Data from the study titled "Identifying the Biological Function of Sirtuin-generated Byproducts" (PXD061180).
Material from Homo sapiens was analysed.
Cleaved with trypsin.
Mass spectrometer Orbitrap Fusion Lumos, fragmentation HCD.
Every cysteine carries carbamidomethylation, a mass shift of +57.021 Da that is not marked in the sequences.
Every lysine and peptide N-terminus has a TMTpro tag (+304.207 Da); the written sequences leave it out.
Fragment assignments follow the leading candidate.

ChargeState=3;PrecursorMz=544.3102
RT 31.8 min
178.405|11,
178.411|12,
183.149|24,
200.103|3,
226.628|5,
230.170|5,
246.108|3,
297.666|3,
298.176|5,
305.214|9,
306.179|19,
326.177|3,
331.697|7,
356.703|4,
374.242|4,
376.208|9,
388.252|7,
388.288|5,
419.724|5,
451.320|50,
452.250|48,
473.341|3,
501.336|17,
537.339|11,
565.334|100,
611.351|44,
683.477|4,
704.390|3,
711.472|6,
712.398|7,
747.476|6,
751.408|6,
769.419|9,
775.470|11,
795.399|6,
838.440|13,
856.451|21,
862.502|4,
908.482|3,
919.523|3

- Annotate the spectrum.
  565.334 (b2) | 451.320 (y1) | 452.250 (b1) | 611.351 (y2) | 856.451 (y5) | 306.179 (y2^2) | 501.336 (b2-64) | 838.440 (y5-18) | 537.339 (a2) | 775.470 (b4) | 769.419 (y4) | 305.214 (tag ion) | 376.208 (y4-18^2) | 712.398 (y3) | 711.472 (b4-64) | 751.408 (y4-18) | 747.476 (a4) | 298.176 (int PIS) | 419.724 (y5-18^2) | 862.502 (b5) | 356.703 (y3^2) | 246.108 (int SGT) | 297.666 (y2-17^2) | 919.523 (b6)

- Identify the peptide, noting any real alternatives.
  M[Oxidation]LPISGTCK
Estimated probability: 0.99
Runners-up: none